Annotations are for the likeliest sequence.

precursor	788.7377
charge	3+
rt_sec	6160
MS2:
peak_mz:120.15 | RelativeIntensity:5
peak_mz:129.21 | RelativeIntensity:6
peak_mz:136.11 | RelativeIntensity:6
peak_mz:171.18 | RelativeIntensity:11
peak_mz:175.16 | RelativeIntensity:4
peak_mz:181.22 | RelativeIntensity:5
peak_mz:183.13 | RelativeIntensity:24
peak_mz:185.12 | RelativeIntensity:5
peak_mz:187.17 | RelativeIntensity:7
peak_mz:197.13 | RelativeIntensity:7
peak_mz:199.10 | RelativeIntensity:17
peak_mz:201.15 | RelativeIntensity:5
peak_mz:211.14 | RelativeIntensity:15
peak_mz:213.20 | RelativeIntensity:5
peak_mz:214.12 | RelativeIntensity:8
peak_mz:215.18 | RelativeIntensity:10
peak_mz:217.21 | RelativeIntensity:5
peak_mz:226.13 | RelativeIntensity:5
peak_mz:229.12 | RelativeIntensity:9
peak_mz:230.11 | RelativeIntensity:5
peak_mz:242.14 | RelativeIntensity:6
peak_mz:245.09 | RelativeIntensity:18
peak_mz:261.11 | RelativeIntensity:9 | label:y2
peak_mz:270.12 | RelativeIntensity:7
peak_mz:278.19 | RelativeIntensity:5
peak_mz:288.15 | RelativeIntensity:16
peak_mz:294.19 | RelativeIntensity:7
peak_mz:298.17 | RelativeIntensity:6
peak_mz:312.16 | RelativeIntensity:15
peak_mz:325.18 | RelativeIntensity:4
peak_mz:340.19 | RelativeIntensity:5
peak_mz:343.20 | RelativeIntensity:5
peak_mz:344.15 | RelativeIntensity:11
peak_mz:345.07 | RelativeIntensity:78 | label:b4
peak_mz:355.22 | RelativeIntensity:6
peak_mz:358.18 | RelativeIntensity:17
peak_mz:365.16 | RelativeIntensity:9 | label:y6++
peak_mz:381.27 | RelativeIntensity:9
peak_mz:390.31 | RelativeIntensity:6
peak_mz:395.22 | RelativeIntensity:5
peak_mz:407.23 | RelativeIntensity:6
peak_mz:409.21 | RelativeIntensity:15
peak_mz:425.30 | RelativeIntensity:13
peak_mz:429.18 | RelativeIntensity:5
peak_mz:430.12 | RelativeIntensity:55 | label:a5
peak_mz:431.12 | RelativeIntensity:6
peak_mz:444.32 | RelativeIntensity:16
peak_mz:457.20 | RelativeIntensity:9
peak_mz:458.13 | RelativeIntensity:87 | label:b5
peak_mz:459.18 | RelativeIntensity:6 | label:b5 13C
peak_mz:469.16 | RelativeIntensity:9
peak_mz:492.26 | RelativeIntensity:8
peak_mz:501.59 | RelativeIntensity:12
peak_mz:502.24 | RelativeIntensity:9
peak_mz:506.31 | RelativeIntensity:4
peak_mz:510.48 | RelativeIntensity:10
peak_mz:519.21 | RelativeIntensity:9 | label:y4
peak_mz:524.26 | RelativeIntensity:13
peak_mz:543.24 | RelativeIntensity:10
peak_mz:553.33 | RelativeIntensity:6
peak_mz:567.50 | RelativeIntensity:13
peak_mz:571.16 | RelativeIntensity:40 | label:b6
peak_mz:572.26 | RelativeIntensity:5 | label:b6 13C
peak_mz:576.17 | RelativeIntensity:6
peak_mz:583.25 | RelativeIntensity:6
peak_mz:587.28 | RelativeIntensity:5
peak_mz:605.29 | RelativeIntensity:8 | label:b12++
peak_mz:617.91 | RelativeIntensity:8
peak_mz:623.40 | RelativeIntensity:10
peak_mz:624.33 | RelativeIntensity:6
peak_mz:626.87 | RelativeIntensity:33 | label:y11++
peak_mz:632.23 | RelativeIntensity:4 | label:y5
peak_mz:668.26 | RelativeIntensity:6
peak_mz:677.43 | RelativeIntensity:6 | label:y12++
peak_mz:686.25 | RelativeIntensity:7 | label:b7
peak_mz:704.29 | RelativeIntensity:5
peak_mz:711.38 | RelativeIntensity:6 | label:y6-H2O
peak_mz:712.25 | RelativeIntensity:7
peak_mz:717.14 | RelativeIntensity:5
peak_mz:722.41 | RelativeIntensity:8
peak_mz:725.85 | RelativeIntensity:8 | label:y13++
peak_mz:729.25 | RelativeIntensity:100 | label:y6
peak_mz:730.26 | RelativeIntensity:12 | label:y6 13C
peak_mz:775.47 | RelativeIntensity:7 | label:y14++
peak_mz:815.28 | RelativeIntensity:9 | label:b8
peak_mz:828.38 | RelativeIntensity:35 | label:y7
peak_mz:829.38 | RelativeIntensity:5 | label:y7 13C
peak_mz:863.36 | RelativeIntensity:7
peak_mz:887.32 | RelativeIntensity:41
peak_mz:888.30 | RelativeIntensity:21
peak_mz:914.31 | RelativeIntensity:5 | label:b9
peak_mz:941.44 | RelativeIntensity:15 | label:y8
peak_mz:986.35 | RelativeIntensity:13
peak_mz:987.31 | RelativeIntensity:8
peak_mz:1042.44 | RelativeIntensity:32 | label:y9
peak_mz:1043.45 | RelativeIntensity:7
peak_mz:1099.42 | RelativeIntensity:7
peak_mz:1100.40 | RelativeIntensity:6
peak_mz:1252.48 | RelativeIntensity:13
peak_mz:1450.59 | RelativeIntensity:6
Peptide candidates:
1. C(pyrocam)SGGLIDEVPTPITIVPLEENK | 75%
Neutral mass: 2363.191 Da

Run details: The sample is from Salmonella phage SPN3US. enzyme=trypsin. Which instrument? Orbitrap Fusion Lumos. Low-resolution MS/MS; allow 0.5 m/z on fragment masses.